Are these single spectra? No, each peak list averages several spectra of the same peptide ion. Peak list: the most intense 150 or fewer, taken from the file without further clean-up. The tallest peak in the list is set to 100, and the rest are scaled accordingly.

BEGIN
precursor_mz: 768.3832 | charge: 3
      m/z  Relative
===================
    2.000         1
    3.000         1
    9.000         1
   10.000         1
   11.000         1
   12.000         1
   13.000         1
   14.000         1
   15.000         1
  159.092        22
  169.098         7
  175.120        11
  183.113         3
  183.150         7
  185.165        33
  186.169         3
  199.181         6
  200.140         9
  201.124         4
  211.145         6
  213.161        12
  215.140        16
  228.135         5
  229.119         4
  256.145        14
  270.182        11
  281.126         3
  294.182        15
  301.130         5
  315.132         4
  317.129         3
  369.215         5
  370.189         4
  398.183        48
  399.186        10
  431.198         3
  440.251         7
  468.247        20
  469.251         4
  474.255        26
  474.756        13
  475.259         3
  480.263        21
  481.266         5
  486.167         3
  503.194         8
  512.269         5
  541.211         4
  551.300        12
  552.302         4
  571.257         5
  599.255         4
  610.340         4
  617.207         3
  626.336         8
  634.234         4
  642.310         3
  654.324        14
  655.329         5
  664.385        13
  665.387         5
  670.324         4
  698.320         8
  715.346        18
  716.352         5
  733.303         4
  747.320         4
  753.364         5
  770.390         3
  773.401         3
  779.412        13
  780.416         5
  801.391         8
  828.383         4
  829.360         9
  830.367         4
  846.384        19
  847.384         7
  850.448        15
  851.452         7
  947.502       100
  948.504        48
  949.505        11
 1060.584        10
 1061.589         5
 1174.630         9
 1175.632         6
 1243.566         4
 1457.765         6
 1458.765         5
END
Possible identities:
1. VIGMENAMPWNLPADLAWFK (99%)
Modifications: none | Molecular formula: C108H159N25O27S2 | Intensity explained: 81% | Protein's organism: Escherichia coli | Order not fixed by the main ion series: V1-I2, M4-A7, P9-W10, F19-K20
Interpreted peaks:
ion	m/z
imm W	159.092
internal PA	169.098
internal LP-CO	183.150
a_2	185.165
a_2 M+1	186.169
internal NL-CO	200.140
internal DL-CO	201.124
internal LP	211.145
b_2	213.161
internal NL	228.135
internal DL	229.119
b_3	270.182
y_2	294.182
internal WN	301.130
internal ENA	315.132
internal NAM	317.129
internal PWN	398.183
internal PWN M+1	399.186
internal IGME	431.198
internal PADLA	468.247
internal PADLA M+1	469.251
y_8 2+	474.255
y_8 2+ M+1	474.756
y_8 2+ M+2	475.259
y_3	480.263
y_3 M+1	481.266
y_4	551.300
y_4 M+1	552.302
internal PADLAW	654.324
internal PADLAW M+1	655.329
y_5	664.385
y_5 M+1	665.387
b_7-NH3	698.320
b_7	715.346
b_7 M+1	716.352
y_6	779.412
y_6 M+1	780.416
b_8-H2O	828.383
b_8-NH3	829.360
b_8-NH3 M+1	830.367
b_8	846.384
b_8 M+1	847.384
y_7	850.448
y_7 M+1	851.452
y_8	947.502
y_8 M+1	948.504
y_8 M+2	949.505
y_9	1060.584
y_9 M+1	1061.589
y_10	1174.630
y_10 M+1	1175.632
b_11	1243.566
y_12	1457.765
y_12 M+1	1458.765

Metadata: The material is from Escherichia coli. The data were collected using HCD fragmentation.